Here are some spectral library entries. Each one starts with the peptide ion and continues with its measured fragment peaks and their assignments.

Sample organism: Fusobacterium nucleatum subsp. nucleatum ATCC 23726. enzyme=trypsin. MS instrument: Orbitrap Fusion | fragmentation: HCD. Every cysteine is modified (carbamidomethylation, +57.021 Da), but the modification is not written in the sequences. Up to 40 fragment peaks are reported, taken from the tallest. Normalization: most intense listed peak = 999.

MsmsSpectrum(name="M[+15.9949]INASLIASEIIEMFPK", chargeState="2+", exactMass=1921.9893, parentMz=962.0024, MZ=[169.134, 173.455, 183.150, 186.088, 197.129, 215.139, 226.156, 228.135, 233.132, 243.134, 244.166, 255.109, 261.127, 288.120, 311.172, 330.167, 356.219, 368.193, 375.170, 382.209, 389.183, 391.234, 401.204, 417.178, 446.207, 488.215, 514.286, 515.229, 522.275, 533.240, 572.293, 628.314, 643.331, 651.317, 764.401, 774.371, 1093.558, 1164.596, 1277.679, 1477.795], abundance=[410, 174, 97, 129, 207, 211, 130, 100, 999, 285, 726, 152, 639, 107, 177, 98, 97, 176, 623, 266, 196, 335, 230, 290, 330, 293, 200, 210, 235, 121, 99, 132, 184, 268, 164, 138, 173, 331, 231, 104], label=["", "", "", "NA internal", "b2-CH4SO+", "EI-CO internal", "y2-H2O+", "IN internal", "a2+", "EI internal", "y2+", "", "b2+", "ASE internal", "b3-CH4SO+", "SEI internal", "EII internal", "", "b3+", "b4-CH4SO+", "", "y3+", "IASE internal", "", "b4+", "", "", "b5-H2O+", "y4+", "b5+", "", "b6-H2O+", "", "y5+", "y6+", "", "y9+", "y10+", "y11+", "y13+"])
Assignment confidence: 0.99